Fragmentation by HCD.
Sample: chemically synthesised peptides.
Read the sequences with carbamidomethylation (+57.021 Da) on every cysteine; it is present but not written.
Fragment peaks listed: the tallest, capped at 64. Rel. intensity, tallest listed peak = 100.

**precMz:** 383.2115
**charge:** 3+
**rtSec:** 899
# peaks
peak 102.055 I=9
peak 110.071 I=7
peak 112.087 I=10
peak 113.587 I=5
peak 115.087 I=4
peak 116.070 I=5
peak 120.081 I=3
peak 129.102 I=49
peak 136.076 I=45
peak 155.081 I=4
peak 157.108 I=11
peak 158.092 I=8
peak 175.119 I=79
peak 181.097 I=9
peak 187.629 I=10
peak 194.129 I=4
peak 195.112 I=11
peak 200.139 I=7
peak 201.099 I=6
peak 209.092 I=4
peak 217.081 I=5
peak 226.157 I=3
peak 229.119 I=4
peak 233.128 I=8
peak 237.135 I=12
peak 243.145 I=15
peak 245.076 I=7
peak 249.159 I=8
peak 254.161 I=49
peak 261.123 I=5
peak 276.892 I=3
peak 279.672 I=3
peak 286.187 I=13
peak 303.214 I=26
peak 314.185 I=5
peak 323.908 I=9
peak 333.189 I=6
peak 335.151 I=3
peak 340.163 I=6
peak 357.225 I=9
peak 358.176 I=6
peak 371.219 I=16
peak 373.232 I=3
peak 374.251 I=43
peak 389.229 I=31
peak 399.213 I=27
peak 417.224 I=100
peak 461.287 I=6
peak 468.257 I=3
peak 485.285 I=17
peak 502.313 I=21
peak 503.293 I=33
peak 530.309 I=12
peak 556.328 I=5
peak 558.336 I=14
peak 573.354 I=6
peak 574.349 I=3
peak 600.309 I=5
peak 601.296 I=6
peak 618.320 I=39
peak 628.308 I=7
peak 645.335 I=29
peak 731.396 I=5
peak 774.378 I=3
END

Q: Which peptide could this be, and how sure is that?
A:
* RPYIDEAKR - near certain

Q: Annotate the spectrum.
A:
175.119  y1 +R
303.214  y2 +K
374.251  y3 +A
187.629  y3 2+
503.293  y4 +E
618.320  y5 +D
254.161  b2 +RP
417.224  b3 +Y
530.309  b4 +I
645.335  b5 +D
774.378  b6 +E
157.108  y1-H2O
158.092  y1-NH3
286.187  y2-NH3
357.225  y3-NH3
485.285  y4-H2O
243.145  y4-H2O 2+
600.309  y5-H2O
601.296  y5-NH3
237.135  b2-NH3
399.213  b3-H2O
628.308  b5-NH3
389.229  a3
502.313  a4
200.139  internal AK
217.081  internal DE-CO
229.119  internal ID
233.128  internal PY-CO
245.076  internal DE
261.123  internal PY
102.055  E immonium
112.087  R-NH3 immonium
136.076  Y immonium

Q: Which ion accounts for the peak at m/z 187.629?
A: mz=187.629; ion=y3 2+; description=the last 3 residues (AKR), charge 2+

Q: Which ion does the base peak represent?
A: m/z 417.224, ion b3, the first 3 residues (RPY), charge 1+.